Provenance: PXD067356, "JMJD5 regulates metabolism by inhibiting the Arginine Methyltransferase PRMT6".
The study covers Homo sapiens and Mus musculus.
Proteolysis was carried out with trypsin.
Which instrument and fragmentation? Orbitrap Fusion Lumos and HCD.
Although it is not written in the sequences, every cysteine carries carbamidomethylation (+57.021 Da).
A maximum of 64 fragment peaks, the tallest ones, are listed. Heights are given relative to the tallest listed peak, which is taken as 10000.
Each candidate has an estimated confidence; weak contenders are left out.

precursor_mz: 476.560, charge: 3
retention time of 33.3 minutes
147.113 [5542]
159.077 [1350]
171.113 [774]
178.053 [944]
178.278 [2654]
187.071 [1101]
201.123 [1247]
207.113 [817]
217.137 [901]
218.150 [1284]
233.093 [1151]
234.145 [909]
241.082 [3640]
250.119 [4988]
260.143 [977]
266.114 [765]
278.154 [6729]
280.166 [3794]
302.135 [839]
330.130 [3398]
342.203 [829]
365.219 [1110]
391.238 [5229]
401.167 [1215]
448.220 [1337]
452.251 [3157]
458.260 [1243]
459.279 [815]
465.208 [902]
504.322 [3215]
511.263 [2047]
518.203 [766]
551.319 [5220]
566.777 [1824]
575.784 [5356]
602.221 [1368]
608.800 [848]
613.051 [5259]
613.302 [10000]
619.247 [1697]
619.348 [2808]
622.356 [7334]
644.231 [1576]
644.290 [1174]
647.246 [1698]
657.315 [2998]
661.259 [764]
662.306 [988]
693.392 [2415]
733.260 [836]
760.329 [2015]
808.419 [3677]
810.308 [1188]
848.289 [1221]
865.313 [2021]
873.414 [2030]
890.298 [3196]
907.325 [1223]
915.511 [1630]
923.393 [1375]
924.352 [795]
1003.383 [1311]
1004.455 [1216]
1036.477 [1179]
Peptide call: NYERDMDIIMK (confident)
Modifications: none; Chemical formula: C60H98N16O20S2; Source protein: Serine/threonine-protein kinase RIO1 (RIOK1, Q9BRS2); Position in protein: 439-449; Taxon: Homo sapiens; Observed mass: 1426.658 Da; Stretches of unproven order: R4-M6
Assigned peaks: 278.154 is y2; 147.113 is y1; 575.784 is y9 2+; 391.238 is y3; 250.119 is a2; 504.322 is y4; 657.315 is y10 2+; 619.348 is y5; 511.263 is y8 2+; 566.777 is y9-H2O 2+; 907.325 is b7-NH3; 260.143 is y2-H2O; 342.203 is internal DII; 924.352 is b7; 518.203 is internal RDMD; 661.259 is b5-NH3